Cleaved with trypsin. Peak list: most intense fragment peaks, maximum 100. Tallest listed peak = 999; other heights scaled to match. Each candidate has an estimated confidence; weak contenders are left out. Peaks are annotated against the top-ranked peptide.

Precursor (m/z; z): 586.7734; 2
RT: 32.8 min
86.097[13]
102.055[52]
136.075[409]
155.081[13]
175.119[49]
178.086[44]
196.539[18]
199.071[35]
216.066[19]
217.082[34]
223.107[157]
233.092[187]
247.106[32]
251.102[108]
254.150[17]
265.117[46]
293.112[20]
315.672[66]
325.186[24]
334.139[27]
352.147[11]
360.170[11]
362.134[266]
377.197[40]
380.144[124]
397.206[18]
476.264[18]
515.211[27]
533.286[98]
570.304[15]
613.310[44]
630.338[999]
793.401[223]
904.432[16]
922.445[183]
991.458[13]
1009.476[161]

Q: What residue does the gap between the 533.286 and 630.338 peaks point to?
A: For a gap of 97.052, the match is proline (P), with residue mass 97.053.

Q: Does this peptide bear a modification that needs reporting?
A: No, none.

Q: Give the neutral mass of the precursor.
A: The expression (m/z − 1.00728) × 2 evaluates to 1171.532 Da.

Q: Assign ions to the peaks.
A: 102.055 Imm-E; 136.075 Imm-Y; 155.081 int(PG); 175.119 y1; 199.071 int(SE-18); 217.082 int(SE); 223.107 a2; 233.092 b2-18; 251.102 b2; 254.150 int(PGV); 265.117 int(EY-28); 293.112 int(EY); 315.672 y6^2+; 325.186 int(PGVA); 352.147 a3; 360.170 y3-17; 362.134 b3-18; 377.197 y3; 380.144 b3; 397.206 y7^2+; 476.264 y4; 533.286 y5; 613.310 y6-17; 630.338 y6; 793.401 y7; 904.432 y8-18; 922.445 y8; 991.458 y9-18; 1009.476 y9

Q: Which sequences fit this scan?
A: YSEYPGVAMR - very strong